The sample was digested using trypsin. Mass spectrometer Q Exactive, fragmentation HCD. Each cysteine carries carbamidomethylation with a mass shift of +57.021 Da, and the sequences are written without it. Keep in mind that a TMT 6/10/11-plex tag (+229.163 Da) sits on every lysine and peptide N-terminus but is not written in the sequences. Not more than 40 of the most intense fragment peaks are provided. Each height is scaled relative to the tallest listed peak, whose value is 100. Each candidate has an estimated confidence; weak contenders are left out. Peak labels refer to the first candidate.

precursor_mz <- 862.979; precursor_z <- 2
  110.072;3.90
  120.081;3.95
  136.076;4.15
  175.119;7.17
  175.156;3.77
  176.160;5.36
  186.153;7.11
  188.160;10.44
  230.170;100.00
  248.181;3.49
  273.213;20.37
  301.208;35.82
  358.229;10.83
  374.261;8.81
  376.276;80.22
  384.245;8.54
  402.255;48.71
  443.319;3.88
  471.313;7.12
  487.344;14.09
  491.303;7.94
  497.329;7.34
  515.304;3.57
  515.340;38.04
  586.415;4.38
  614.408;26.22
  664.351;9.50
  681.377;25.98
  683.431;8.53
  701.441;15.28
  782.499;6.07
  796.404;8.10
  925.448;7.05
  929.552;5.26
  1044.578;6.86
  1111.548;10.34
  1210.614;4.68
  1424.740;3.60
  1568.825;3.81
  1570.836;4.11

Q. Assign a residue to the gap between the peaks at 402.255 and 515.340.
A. The match is leucine or isoleucine (L/I): gap 113.085, residue mass 113.084.

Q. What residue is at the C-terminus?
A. The residue is lysine (K).

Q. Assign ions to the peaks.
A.
376.276,y1
491.303,y2
681.377,y3
796.404,y4
925.448,y5
1111.548,y7
1210.614,y8
1424.740,y10
301.208,b1
402.255,b2
515.340,b3
614.408,b4
701.441,b5
929.552,b7
1044.578,b8
664.351,y3-17
384.245,b2-18
497.329,b3-18
683.431,b5-18
782.499,b6-18
273.213,a1
374.261,a2
487.344,a3
586.415,a4
230.170,cleaved tag

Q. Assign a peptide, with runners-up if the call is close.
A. ATIVSVEDW[Trp->Kynurenin]DK (90%)

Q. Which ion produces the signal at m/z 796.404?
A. m/z 796.404, ion y4, the last 4 residues (DWDK), charge 1+.

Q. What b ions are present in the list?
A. b1, b2, b3, b4, b5, b7 and b8.

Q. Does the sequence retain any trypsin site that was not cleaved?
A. Count: 0.

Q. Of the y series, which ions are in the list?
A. y1, y2, y3, y4, y5, y7, y8 and y10.